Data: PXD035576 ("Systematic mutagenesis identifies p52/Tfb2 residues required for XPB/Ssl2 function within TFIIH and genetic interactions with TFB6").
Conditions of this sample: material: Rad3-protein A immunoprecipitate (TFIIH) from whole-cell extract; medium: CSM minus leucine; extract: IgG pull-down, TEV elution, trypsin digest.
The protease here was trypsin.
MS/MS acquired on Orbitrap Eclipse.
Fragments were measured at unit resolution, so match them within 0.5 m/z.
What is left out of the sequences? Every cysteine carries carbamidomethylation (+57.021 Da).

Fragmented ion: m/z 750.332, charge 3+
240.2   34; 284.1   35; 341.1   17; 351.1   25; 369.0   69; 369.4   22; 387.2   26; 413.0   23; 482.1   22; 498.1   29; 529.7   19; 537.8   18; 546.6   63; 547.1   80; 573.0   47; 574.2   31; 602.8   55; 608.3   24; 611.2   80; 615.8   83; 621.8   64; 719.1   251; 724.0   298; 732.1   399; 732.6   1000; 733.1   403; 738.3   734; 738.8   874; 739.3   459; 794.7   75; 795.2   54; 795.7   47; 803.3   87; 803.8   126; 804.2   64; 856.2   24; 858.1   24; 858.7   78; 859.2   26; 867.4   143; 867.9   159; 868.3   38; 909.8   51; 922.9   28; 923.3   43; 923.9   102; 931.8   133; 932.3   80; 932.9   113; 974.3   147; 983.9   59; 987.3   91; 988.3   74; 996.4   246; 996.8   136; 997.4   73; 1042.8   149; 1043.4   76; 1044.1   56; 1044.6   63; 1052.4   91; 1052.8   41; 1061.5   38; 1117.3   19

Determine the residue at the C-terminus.
Lysine (K).

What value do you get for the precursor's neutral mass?
Subtract 1.00728 from the m/z and multiply the result by 3: 2247.974 Da.

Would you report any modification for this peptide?
No modifications to list.

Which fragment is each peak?
284.1 y2; 547.1 y9^2; 611.2 y10^2; 803.8 y13^2; 867.9 y14^2; 931.8 y15^2; 996.4 y16^2; 387.2 b3; 733.1 b12^2; 987.3 y16-18^2; 240.2 b2-18; 498.1 b4-18; 974.3 b16-18^2

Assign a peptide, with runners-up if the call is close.
EQEEQQQQEGHNNKEEHK (prob. 0.99)

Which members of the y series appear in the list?
y2, y9, y10, y13, y14, y15 and y16.

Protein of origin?
RNA polymerase II degradation factor 1 (DEF1, P35732), residues 201 to 218.